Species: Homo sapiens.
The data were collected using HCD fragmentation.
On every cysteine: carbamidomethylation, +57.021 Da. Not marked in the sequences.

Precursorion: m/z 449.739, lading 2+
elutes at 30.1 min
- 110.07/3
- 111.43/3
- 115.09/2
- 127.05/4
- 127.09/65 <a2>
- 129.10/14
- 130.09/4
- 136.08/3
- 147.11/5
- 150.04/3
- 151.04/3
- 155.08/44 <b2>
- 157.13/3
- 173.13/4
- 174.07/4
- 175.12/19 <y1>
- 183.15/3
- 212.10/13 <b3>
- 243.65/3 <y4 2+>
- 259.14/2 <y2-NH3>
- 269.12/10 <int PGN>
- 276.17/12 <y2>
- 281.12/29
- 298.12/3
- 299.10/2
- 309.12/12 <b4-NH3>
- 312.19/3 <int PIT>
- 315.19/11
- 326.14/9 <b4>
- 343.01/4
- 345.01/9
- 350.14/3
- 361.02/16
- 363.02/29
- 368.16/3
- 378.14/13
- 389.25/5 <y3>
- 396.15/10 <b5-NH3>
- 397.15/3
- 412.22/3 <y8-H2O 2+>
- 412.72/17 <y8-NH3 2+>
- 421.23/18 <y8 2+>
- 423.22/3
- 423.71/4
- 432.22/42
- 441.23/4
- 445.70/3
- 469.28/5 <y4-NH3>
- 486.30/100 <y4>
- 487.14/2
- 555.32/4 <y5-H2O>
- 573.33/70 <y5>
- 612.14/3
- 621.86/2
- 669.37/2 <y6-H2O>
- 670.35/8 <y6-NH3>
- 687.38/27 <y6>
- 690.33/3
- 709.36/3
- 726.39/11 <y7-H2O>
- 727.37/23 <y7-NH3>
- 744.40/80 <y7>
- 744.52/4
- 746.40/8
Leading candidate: GPGNSPITR, probability 0.99
Mods: none | Calculated mass: 897.4668 Da | Intensity explained: 69% | Bonds covered: 8 of 8 | Taxon: Homo sapiens | Neutral mass: 897.463 Da | Order not fixed by the main ion series: none